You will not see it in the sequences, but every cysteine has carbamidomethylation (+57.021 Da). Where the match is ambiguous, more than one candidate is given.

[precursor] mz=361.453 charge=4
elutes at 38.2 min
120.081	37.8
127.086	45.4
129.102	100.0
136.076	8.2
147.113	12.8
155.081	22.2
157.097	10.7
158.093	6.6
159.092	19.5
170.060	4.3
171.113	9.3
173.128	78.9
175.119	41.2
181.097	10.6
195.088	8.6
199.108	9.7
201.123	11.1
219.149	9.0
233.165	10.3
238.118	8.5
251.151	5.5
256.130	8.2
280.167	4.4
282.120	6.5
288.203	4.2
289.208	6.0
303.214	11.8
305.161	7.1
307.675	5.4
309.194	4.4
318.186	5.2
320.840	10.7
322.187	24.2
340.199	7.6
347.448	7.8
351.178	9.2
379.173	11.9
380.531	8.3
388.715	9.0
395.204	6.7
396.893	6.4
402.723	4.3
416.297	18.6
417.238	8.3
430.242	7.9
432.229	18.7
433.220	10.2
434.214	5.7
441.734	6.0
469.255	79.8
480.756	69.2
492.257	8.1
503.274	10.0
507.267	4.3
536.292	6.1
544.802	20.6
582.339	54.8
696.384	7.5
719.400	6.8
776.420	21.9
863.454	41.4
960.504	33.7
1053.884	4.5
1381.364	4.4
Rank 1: GPTVKPSGHLFFR - 0.99
Modified residues: none; Matched intensity: 69%; Cleavages seen: 11 of 12; Organism: Homo sapiens; Neutral mass: 1441.783 Da
Fragment ions:
120.081	37.8 imm F
127.086	45.4 a2
129.102	100.0 ?
136.076	8.2 ?
147.113	12.8 ?
155.081	22.2 b2
157.097	10.7 ?
158.093	6.6 y1-NH3
159.092	19.5 ?
170.060	4.3 ?
171.113	9.3 int PT-CO
173.128	78.9 int TV-CO
175.119	41.2 y1
181.097	10.6 int PT-H2O
195.088	8.6 int GH
199.108	9.7 int PT
201.123	11.1 int TV
219.149	9.0 ?
233.165	10.3 ?
238.118	8.5 b3-H2O
251.151	5.5 int HL
256.130	8.2 b3
280.167	4.4 ?
282.120	6.5 int SGH
288.203	4.2 ?
289.208	6.0 ?
303.214	11.8 ?
305.161	7.1 y2-NH3
307.675	5.4 ?
309.194	4.4 ?
318.186	5.2 ?
320.840	10.7 y8 3+
322.187	24.2 y2
340.199	7.6 ?
347.448	7.8 ?
351.178	9.2 ?
379.173	11.9 int PSGH
380.531	8.3 ?
388.715	9.0 y6 2+
395.204	6.7 int SGHL
396.893	6.4 ?
402.723	4.3 ?
416.297	18.6 ?
417.238	8.3 ?
430.242	7.9 y11 3+
432.229	18.7 y7 2+
433.220	10.2 ?
434.214	5.7 ?
441.734	6.0 ?
469.255	79.8 y3
480.756	69.2 y8 2+
492.257	8.1 int PSGHL
503.274	10.0 ?
507.267	4.3 ?
536.292	6.1 y9-NH3 2+
544.802	20.6 y9 2+
582.339	54.8 y4
696.384	7.5 ?
719.400	6.8 y5
776.420	21.9 y6
863.454	41.4 y7
960.504	33.7 y8
1053.884	4.5 ?
1381.364	4.4 ?

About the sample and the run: Source organism: Homo sapiens. Fragmentation was carried out by HCD.